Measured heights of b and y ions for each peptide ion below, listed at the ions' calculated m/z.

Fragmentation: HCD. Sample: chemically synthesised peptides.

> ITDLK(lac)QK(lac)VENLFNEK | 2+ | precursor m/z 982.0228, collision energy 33
• [147.113, 233] = y1
• [215.139, 298] = b2
• [276.155, 172] = y2
• [330.166, 1000] = b3
• [390.198, 563] = y3
• [443.250, 102] = b4
• [537.267, 584] = y4
• [643.366, 75] = b5
• [650.351, 281] = y5
• [764.394, 341] = y6
• [893.436, 512] = y7
• [971.541, 52] = b7
• [992.505, 516] = y8
• [1192.621, 424] = y9
• [1320.679, 253] = y10
• [1520.796, 128] = y11

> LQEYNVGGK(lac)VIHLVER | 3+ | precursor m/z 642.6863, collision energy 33
• [175.119, 269] = y1
• [242.150, 636] = b2
• [304.162, 110] = y2
• [327.190, 63] = y5++
• [371.193, 184] = b3
• [383.732, 21] = y6++
• [403.230, 212] = y3
• [433.266, 35] = y7++
• [516.314, 284] = y4
• [533.324, 62] = y8++
• [534.256, 23] = b4
• [561.835, 159] = y9++
• [590.346, 695] = y10++
• [639.880, 338] = y11++
• [653.373, 668] = y5
• [696.902, 237] = y12++
• [747.367, 36] = b6
• [766.457, 556] = y6
• [778.433, 256] = y13++
• [842.954, 128] = y14++
• [865.525, 411] = y7
• [1065.641, 93] = y8
• [1122.663, 235] = y9
• [1179.684, 1000] = y10
• [1278.753, 133] = y11
• [1392.796, 54] = y12

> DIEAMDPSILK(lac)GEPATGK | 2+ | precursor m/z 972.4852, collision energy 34
• [147.113, 338] = y1
• [204.134, 130] = y2
• [229.118, 686] = b2
• [305.182, 193] = y3
• [358.161, 708] = b3
• [376.219, 63] = y4
• [429.198, 508] = b4
• [473.272, 1000] = y5
• [560.238, 65] = b5
• [659.336, 613] = y7
• [859.452, 361] = y8
• [899.432, 52] = b17++
• [1172.652, 78] = y11
• [1269.705, 766] = y12
• [1384.732, 200] = y13
• [1515.772, 86] = y14

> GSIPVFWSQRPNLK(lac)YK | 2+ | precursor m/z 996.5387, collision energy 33
• [147.113, 558] = y1
• [258.145, 212] = b3
• [310.176, 648] = y2
• [510.292, 186] = y3
• [769.909, 310] = y11++
• [867.970, 1000] = y13++
• [990.573, 234] = y7
• [1205.664, 467] = y9
• [1391.743, 397] = y10
• [1538.811, 444] = y11
• [1637.880, 255] = y12
• [1734.933, 516] = y13